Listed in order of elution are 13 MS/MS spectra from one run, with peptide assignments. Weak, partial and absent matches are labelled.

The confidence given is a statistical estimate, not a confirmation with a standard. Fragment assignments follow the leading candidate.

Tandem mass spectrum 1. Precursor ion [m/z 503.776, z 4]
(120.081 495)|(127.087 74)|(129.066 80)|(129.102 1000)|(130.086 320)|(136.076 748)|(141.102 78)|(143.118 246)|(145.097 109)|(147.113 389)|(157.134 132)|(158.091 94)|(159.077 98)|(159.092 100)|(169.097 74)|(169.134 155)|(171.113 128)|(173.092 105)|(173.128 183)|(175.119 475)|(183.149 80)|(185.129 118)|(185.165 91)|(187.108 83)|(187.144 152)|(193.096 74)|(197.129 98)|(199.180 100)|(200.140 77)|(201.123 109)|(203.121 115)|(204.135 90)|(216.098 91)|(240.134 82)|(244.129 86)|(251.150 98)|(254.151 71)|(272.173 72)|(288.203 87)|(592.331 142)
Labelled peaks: y1 at 147.11; y6 at 592.33; b2 at 216.10; y1-H2O at 129.10; y1-NH3 at 130.09
Top hit: SQKHPVIAVTGSSGAGTSTVK (confidence 60%) or other (confidence 40%)

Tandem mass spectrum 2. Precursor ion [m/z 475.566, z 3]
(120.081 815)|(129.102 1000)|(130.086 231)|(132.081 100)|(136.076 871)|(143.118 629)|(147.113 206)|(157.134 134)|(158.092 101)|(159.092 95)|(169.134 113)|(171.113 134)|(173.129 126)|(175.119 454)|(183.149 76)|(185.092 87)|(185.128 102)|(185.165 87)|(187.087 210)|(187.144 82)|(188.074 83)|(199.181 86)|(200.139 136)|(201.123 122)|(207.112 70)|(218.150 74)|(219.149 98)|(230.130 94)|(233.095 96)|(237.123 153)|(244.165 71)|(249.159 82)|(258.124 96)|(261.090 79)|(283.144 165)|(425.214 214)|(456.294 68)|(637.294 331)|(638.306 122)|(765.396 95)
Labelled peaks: y1 at 175.12; y3 at 425.21; y5 at 637.29; y6 at 765.40; b2 at 171.11; y1-NH3 at 158.09; a2 at 143.12; Y immonium at 136.08
Top hit: GIMEGTAKPDYSR (confidence 90%)
Modifications: none

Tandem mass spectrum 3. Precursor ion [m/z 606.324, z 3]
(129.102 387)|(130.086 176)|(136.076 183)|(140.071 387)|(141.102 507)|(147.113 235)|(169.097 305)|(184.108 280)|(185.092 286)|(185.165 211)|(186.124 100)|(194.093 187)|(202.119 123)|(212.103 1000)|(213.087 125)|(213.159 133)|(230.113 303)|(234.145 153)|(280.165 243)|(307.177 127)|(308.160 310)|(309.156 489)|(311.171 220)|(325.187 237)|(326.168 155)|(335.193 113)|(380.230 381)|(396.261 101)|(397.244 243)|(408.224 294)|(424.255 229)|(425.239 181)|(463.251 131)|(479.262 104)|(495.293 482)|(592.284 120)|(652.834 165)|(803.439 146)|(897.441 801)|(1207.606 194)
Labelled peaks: y15²⁺ at 803.44; b2 at 212.10; b3 at 311.17; b4 at 424.26; b2-H2O at 194.09; a2 at 184.11; a4 at 396.26
Top hit: NPVLM(ox)ASAMRKAVEAGR (confidence 45%) or NPVLMASAM(ox)RKAVEAGR (confidence 15%) or other (confidence 40%)
These differ only in where the modification sits.

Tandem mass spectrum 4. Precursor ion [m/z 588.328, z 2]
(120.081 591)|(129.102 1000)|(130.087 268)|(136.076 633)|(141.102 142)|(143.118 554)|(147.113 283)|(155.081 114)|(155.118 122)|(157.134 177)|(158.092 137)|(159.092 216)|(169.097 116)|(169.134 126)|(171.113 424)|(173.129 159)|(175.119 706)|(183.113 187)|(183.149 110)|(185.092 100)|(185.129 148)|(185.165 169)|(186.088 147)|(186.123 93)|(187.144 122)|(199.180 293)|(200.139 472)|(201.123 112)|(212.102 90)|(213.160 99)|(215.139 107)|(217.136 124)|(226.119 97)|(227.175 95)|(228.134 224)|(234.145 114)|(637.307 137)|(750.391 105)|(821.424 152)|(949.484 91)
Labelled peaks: y1 at 147.11; y2 at 234.15; b2 at 171.11; y1-H2O at 129.10; y1-NH3 at 130.09; a2 at 143.12
Top hit: AVVANMVTGVSK (confidence 70%) or other (confidence 30%)

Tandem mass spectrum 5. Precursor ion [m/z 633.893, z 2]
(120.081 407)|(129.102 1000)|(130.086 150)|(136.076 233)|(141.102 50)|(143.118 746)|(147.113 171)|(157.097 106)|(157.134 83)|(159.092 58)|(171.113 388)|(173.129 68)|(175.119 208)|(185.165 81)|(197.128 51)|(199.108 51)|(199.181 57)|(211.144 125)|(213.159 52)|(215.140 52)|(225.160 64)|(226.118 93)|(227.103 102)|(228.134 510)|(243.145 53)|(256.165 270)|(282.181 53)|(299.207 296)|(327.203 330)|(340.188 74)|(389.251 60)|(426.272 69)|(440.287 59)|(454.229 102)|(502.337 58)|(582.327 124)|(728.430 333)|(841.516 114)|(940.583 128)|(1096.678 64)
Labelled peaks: y1 at 147.11; y3 at 389.25; y4 at 502.34; y6 at 728.43; y7 at 841.52; y8 at 940.58; y10 at 1096.68; b2 at 171.11; b3 at 228.13; b4 at 327.20; b5 at 426.27; y1-H2O at 129.10; y1-NH3 at 130.09; a2 at 143.12; a4 at 299.21; int VG at 157.10; int VI-CO at 185.17; int PE-CO at 199.11; int IP at 211.14; int VI at 213.16; int PE at 227.10; int NK at 243.15; int VGV at 256.17; int IPE at 340.19; int PELN at 454.23; int PELNK at 582.33
Top hit: AVGVVIPELNKK (confidence 99%)
Modifications: none

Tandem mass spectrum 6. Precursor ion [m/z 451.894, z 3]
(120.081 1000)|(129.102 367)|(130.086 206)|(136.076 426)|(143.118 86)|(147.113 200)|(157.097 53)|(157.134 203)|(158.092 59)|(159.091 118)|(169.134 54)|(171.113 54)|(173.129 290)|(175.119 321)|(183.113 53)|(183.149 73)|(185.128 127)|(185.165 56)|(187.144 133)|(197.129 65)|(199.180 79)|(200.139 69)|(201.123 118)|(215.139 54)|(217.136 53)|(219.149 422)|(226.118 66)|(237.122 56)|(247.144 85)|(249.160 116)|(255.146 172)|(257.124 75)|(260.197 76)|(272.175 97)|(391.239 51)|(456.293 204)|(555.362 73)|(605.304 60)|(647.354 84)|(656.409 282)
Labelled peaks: y1 at 147.11; y2 at 260.20; y3 at 391.24; y6 at 647.35; y1-H2O at 129.10; y1-NH3 at 130.09; b2-H2O at 226.12; int GAQ at 257.12; F immonium at 120.08
Top hit: DKFANMGAQMLK (confidence 90%)
Modifications: none

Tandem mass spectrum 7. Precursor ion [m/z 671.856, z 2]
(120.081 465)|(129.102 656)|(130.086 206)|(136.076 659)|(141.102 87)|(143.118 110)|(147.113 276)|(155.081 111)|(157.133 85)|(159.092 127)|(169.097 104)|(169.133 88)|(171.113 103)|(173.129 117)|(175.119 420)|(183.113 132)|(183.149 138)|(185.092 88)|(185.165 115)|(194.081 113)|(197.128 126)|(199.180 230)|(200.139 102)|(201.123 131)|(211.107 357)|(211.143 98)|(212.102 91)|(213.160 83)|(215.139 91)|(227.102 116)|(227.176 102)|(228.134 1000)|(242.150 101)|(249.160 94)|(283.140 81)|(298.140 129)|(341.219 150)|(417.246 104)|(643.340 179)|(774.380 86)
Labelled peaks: y1 at 147.11; y4 at 417.25; y6 at 643.34; y7 at 774.38; b2 at 228.13; b3 at 341.22; y1-H2O at 129.10; y1-NH3 at 130.09; y2-NH3 at 201.12; b2-NH3 at 211.11; a2 at 200.14; int PEA at 298.14
Top hit: VQILDMPEAQAK (confidence 99%)
Modifications: none

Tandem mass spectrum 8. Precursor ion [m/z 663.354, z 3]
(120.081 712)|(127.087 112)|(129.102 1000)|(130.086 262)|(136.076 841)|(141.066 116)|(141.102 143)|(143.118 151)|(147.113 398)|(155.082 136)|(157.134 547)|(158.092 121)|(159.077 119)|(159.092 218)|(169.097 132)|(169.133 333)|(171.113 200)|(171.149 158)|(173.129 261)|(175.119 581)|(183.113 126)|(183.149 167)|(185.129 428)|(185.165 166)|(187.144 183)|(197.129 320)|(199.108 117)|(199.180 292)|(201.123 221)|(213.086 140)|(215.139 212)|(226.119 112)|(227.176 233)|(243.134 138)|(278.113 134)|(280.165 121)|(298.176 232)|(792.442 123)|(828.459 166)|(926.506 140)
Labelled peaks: y1 at 147.11; y10 at 926.51; b2 at 185.13; y1-H2O at 129.10; y1-NH3 at 130.09; a2 at 157.13
Top hit: LAIENDVHAVGVSSLAAGHK (confidence 60%) or other (confidence 40%)

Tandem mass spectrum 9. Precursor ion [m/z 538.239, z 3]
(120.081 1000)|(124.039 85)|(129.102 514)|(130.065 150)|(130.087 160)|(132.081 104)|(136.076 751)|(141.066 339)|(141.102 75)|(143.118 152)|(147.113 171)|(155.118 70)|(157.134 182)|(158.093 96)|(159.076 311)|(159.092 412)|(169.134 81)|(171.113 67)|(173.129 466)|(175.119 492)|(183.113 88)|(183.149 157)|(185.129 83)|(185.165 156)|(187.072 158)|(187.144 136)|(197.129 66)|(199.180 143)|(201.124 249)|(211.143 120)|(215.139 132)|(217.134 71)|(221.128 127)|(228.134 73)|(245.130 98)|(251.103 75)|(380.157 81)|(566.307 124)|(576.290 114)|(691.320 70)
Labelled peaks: y1 at 175.12; y4 at 576.29; y5 at 691.32; b2 at 187.07; y1-NH3 at 158.09; a2 at 159.08; Y immonium at 136.08; W immonium at 159.09
Top hit: GESLADYWDYTHR (confidence 90%)
Modifications: none

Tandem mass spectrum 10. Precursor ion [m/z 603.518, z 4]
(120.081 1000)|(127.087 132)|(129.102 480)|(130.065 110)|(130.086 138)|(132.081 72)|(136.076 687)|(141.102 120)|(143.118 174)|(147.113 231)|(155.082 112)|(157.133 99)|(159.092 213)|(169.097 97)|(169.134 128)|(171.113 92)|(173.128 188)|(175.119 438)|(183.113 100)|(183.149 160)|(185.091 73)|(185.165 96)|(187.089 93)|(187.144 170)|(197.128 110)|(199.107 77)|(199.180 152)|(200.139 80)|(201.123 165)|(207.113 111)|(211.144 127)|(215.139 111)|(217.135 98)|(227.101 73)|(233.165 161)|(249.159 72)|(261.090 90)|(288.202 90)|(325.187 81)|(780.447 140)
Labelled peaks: y1 at 175.12; y2 at 288.20; y8 at 780.45; y6-NH3²⁺ at 325.19
Top hit: GQHGMGAAMMEMMMHGGAGHLIR (confidence 60%) or other (confidence 40%)

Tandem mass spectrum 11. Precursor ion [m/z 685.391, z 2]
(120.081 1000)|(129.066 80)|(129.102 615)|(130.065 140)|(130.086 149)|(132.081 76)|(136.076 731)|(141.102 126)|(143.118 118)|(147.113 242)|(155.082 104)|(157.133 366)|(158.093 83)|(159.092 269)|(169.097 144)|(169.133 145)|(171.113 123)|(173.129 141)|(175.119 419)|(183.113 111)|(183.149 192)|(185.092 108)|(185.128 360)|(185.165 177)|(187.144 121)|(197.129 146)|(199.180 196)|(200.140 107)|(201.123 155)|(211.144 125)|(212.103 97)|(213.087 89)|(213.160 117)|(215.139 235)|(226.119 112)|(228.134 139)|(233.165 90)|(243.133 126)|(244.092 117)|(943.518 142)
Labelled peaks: y1 at 175.12; y9 at 943.52; b2 at 185.13; y1-NH3 at 158.09; a2 at 157.13
Top hit: ALIEGGEVIEALR (confidence 45%) or ALIEGGEVIEAIR (confidence 45%)
Leucine and isoleucine cannot be told apart here.

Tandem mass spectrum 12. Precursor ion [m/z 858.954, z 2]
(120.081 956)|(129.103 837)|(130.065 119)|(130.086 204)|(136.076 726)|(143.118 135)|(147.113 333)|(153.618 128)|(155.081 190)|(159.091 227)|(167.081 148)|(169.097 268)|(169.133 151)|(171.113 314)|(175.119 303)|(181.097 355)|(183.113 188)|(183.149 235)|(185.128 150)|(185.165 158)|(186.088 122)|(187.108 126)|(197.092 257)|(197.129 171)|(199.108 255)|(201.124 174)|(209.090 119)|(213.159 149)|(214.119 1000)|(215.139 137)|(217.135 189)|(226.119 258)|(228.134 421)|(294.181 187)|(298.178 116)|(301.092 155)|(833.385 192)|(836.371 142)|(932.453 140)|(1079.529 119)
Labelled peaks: y1 at 147.11; y9 at 833.39; y10 at 932.45; y11 at 1079.53; b2 at 214.12; y1-H2O at 129.10; y1-NH3 at 130.09; y2-NH3 at 187.11; b2-NH3 at 197.09; F immonium at 120.08
Top hit: VNIPTIFVSGGPMEAGK (confidence 90%)
Modifications: none

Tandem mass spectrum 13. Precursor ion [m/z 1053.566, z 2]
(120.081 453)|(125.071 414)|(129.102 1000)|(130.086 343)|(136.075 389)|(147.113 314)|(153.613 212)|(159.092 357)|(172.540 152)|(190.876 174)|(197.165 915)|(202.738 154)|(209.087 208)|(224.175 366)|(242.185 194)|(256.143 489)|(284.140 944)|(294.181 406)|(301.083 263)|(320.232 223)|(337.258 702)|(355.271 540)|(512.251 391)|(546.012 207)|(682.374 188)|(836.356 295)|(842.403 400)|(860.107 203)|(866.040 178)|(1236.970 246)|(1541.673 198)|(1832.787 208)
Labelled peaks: y1 at 147.11; y2 at 294.18; y7 at 842.40; b2 at 242.19; b3 at 355.27; y1-H2O at 129.10; y1-NH3 at 130.09; b2-H2O at 224.18; b3-H2O at 337.26; int PWID at 512.25; F immonium at 120.08; Y immonium at 136.08; W immonium at 159.09
Top hit: KLLPWIDGLLDAGEQYFK (confidence 90%)
Modifications: none

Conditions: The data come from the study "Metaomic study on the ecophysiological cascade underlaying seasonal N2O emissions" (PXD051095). Long-term metaproteomics, resolved with metagenomes, was combined with ex situ kinetic tests to study the ecophysiology of a nitrous oxide (N2O)-emitting wastewater treatment plant community across seasons. The aim was to find the environmental and operational triggers of nitrification imbalance that lead to N2O emissions. Runs are activated sludge biomass samples collected over time. Bead-beating in TEAB/NaDOC/B-PER, TCA precipitation, urea, DTT/IAA, trypsin digestion, HLB SPE; nanoLC C18 150-min gradient on Q Exactive Plus, DDA top10 HCD. Sample details: organism: wastewater treatment plant microbial community; extract: total protein, tryptic peptides. Peptides were produced with trypsin as the protease. The measurements used Q Exactive Plus as the mass spectrometer and HCD for fragmentation.